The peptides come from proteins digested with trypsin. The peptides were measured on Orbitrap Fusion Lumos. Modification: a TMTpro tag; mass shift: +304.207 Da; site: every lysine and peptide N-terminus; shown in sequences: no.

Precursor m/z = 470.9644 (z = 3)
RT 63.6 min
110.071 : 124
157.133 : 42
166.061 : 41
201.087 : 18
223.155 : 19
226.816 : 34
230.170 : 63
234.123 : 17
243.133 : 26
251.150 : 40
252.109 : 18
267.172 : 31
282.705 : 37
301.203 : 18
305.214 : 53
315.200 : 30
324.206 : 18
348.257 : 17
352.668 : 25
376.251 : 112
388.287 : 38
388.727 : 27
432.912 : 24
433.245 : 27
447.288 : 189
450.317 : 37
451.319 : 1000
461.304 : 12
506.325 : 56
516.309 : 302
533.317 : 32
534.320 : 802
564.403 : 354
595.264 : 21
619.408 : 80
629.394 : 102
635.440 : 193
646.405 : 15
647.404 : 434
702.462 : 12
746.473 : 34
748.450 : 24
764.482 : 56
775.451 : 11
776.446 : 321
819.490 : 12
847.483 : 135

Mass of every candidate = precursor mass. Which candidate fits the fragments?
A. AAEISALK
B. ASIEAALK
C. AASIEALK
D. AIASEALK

C fits best.

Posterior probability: 99%
Peaks accounted for:
201.087 internal-EA
243.133 internal-IE
282.705 y2++
305.214 tag ion
348.257 a1
376.251 b1
447.288 b2
451.319 y1
506.325 a3
516.309 b3-H2O
534.320 b3
564.403 y2
619.408 a4
629.394 b4-H2O
635.440 y3
647.404 b4
746.473 y4-H2O
748.450 a5
764.482 y4
776.446 b5
819.490 a6
847.483 b6